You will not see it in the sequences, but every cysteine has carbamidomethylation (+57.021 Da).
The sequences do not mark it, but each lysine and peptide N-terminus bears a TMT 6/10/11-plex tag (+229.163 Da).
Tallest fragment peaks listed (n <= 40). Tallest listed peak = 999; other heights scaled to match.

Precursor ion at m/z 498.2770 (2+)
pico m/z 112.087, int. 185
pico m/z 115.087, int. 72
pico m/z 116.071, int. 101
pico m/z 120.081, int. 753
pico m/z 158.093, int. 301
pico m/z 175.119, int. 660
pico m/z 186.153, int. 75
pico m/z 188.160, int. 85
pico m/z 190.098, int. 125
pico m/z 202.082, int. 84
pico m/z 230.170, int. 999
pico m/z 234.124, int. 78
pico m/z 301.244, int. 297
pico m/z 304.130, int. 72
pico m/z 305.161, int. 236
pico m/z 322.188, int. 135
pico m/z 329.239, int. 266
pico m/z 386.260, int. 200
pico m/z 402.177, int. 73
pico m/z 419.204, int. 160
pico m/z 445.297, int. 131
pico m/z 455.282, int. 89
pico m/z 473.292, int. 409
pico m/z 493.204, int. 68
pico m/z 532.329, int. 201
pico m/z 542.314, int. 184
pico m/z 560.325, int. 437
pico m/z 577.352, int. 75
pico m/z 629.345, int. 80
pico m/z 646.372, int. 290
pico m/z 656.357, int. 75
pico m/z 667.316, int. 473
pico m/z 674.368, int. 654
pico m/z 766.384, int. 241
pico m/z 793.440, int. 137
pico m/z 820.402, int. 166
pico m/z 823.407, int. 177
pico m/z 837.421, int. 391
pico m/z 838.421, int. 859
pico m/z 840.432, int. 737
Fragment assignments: 175.119 is y1+, 322.188 is y2+, 667.316 is y6+, 329.239 is b1+, 386.260 is b2+, 473.292 is b3+, 560.325 is b4+, 674.368 is b5+, 158.093 is y1-NH3+, 305.161 is y2-NH3+, 419.204 is y3-NH3+, 455.282 is b3-H2O+, 542.314 is b4-H2O+, 656.357 is b5-H2O+, 301.244 is a1+, 445.297 is a3+, 532.329 is a4+, 646.372 is a5+, 202.082 is SN internal, 112.087 is imm(R-NH3), 120.081 is imm(F), 230.170 is whole tag
Best match: VGSSNFR
Reliability: 99%
Mods: only the fixed ones
Chemical formula: C40[13C]4H71N12[15N]O13
Cleavages seen: 6 of 6
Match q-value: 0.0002
Protein match: Keratin, type II cytoskeletal 8 (KRT8, P05787)
Position in protein: 41-47
Taxon: Homo sapiens
Order not shown by the fragments: none

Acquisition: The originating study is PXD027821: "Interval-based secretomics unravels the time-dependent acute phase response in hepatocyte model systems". The sample originates from Homo sapiens. Sample conditions: material: secretome (cell culture supernatant). The protease used was trypsin. The peptides were measured on Q Exactive.